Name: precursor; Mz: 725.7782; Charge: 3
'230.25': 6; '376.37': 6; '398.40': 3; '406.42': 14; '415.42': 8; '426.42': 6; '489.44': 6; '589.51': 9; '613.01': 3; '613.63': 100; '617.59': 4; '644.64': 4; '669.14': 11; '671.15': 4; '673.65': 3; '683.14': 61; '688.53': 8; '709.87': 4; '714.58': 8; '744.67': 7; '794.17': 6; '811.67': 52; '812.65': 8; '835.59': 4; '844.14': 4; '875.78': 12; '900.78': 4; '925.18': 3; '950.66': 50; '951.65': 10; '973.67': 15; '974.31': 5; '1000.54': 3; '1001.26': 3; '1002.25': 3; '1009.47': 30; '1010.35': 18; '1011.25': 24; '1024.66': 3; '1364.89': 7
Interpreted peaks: y1 +K[+229.1629] at 376.37 | y2 +L at 489.44 | y3 +Q at 617.59 | y4 +P at 714.58 | y5 +P at 811.67 | y5^2+ at 406.42 | y7^2+ +GK[+229.1629] at 613.63 | y8^2+ +D at 671.15 | y9^2+ +F at 744.67 | y10^2+ +V at 794.17 | y11^2+ +Y at 875.78 | y12^2+ +V at 925.18 | b2 +[+229.1629]-PV at 426.42 | b3 +Y at 589.51 | b4 +V at 688.53 | b5 +F at 835.59 | b6 +D at 950.66 | b8 +GK[+229.1629] at 1364.89 | b8^2+ at 683.14 | b11^2+ +PPQ at 844.14 | b12^2+ +L at 900.78 | a2 at 398.40 | y5 iso1 at 812.65 | b6 iso1 at 951.65
First choice: [+229.1629]-PVYVFDGK[+229.1629]PPQLK[+229.1629] (prob. 0.99)
Modified residues: a TMT 6/10/11-plex tag on the N-terminus, a TMT 6/10/11-plex tag on K8 and a TMT 6/10/11-plex tag on K13 | Chemical formula: C96[13C]12H170N19[15N]3O24 | Theoretical neutral mass: 2174.3072 Da | Error: +2.6 ppm | Matched intensity: 73% | Bond coverage: 11 of 12 | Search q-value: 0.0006 | Organism: Homo sapiens | Observed mass: 2174.313 Da | Order not fixed by the main ion series: G7-K8

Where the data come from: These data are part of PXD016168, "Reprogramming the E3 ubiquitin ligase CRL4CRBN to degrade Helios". Sample from Homo sapiens. Conditions of this sample: run type: fraction series; strain: Jurkat; material: cells; health: T-cell acute lymphoblastic leukemia cell line; time: 4 hours; tmt channels: vehicle (DMSO) x3, ALV1 1 µM, ALV2 1 µM; fraction: 19. Peptides were produced with trypsin as the protease. Fragmentation was carried out by CID, with Orbitrap Fusion Lumos as the instrument. Fragment masses are of low resolution, good to about 0.5 m/z.